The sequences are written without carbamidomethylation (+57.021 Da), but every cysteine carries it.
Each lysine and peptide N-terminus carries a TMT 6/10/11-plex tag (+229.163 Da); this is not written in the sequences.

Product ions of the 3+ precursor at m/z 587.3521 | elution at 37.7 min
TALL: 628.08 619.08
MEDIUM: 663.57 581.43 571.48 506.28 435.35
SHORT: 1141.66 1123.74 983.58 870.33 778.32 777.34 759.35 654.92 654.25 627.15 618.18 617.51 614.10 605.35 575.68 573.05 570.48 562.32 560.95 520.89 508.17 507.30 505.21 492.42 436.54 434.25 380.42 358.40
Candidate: IEVANLNGTSRK
Certainty: 90%
Modified residues: only the fixed ones | Theoretical neutral mass: 1759.0358 Da | Intensity explained: 46% | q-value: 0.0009 | Species: Homo sapiens | Precursor neutral mass: 1759.034 Da | Order taken from the database: I1-L6, G8-T9, S10-K12
Fragment matches: b6²⁺ at 435.35, b7²⁺ at 492.42, b9-H2O²⁺ at 562.32, b9²⁺ or b3 at 571.48, prec-H2O³⁺ at 581.43, y3 at 619.08, b7 at 983.58

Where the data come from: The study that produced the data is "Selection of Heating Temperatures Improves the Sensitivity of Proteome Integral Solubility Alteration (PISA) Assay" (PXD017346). Species: Homo sapiens. Proteolysis: trypsin. Spectra were acquired by CID fragmentation; the instrument was Orbitrap Fusion. Fragment tolerance: 0.5 m/z.